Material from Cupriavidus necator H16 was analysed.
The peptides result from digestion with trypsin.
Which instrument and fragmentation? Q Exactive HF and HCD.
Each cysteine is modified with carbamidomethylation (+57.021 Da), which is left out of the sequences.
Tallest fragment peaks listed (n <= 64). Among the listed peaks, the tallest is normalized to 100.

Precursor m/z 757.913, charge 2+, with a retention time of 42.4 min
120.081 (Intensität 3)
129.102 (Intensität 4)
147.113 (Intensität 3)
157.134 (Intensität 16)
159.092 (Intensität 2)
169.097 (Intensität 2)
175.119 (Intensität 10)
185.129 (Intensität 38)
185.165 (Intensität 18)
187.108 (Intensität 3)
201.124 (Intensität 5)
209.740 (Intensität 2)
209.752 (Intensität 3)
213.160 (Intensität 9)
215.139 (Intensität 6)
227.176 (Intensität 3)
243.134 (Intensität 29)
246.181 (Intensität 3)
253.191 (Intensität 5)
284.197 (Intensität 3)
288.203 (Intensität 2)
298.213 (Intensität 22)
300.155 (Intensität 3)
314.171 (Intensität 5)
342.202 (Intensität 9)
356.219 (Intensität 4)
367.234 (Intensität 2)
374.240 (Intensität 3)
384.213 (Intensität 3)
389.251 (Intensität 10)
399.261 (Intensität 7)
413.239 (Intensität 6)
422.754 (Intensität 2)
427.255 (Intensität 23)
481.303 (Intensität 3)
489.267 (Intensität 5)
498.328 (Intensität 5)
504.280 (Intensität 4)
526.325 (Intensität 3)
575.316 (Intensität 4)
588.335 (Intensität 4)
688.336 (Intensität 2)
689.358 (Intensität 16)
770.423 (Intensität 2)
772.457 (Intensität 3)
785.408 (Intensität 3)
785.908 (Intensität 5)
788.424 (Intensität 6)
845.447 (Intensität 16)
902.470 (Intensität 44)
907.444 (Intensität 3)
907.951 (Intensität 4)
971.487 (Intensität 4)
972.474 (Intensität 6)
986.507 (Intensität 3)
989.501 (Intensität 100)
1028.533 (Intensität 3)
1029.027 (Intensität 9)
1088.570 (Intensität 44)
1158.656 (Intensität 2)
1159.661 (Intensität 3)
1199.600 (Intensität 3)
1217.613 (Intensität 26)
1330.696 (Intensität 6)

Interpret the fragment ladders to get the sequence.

Given a precursor m/z of 757.913 and a charge of 2+, the neutral mass equals 1513.811 Da.

Take water plus a proton (19.018) as the start and read the y series from the C-terminus:
y1 175.119: +156.101 = R
y2 288.203: +113.084 = L/I
y3 389.251: +101.048 = T
y4 504.280: +115.029 = D
y5 575.316: +71.036 = A
y6 689.358: +114.042 = N
y7 788.424: +99.066 = V
y8 845.447: +57.023 = G
y9 902.470: +57.023 = G
y10 989.501: +87.031 = S
y11 1088.570: +99.069 = V
y12 1217.613: +129.043 = E
y13 1330.696: +113.083 = L/I
The last y ion falls 184.12 short of MH+, which corresponds to a gap that may be A + L/I (this step gives no order)

b series, N-terminal end first, starting from the mass of a proton (1.007):
b2 185.129: +184.122 = a gap that may be A + L/I (this step gives no order)
b3 298.213: +113.084 = L/I
b4 427.255: +129.042 = E
b5 526.325: +99.070 = V

Partial sequence: [184.122 Da]LEVSGGVNADTLR. I and L are not distinguished.

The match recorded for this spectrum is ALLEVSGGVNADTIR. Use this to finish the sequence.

184.122: AL, 184.121 by calculation
Whole peptide: calculated 1513.810 Da, measured 1513.811.

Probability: 99%
Marked peaks:
157.13 a2
169.10 internal VS-H2O
175.12 y1
185.13 b2
187.11 internal VS
215.14 internal TI
227.18 internal LL
243.13 internal LE
288.20 y2
298.21 b3
342.20 internal LEV
356.22 internal LLE
389.25 y3
399.26 a4
427.26 b4
498.33 a5
504.28 y4
526.33 b5
575.32 y5
689.36 y6
770.42 y7-H2O
788.42 y7
845.45 y8
902.47 y9
971.49 y10-H2O
972.47 y10-NH3
989.50 y10
1088.57 y11
1199.60 y12-H2O
1217.61 y12
1330.70 y13